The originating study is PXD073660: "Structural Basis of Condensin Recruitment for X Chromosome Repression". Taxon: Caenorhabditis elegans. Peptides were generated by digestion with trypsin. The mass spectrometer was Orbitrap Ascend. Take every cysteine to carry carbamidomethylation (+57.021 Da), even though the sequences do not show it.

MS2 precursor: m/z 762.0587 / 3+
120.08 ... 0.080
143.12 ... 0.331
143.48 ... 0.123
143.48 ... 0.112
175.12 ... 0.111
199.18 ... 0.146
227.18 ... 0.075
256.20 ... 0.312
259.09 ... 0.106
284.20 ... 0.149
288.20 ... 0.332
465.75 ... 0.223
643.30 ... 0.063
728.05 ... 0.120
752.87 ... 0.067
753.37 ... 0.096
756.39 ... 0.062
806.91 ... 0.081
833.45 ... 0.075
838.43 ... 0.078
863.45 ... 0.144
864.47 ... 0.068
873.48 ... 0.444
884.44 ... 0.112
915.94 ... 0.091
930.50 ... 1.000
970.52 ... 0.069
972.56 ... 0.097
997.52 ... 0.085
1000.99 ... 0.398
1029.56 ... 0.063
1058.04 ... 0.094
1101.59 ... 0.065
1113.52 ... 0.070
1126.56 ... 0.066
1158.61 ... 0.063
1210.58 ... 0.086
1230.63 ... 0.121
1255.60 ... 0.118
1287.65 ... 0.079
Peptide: ILGLNEDEIEEVPSK[Glutaryl]TDLR, strong
Modifications: glutarylation on K15; Monoisotopic mass: 2283.1482 Da; Precursor mass error: +2.7 ppm; Bonds covered: 10 of 18; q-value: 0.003; From protein: Condensin complex subunit capg-1 (capg-1, G5EFJ4); Species: Caenorhabditis elegans; Order not shown by the fragments: L4-E8, S14-D17
Fragment ions: y1+ (175.12), a2+ (199.18), b2+ (227.18), a3+ (256.20), int(EE) (259.09), b3+ (284.20), y2+ (288.20), y7++ (465.75), p-NH3+++ (756.39), y6+ (833.45), b8+ (884.44), y7+ (930.50), b9+ (997.52), y16++ (1000.99), y8+ (1029.56), b10+ (1126.56), y9+ (1158.61), b11+ (1255.60), y10+ (1287.65)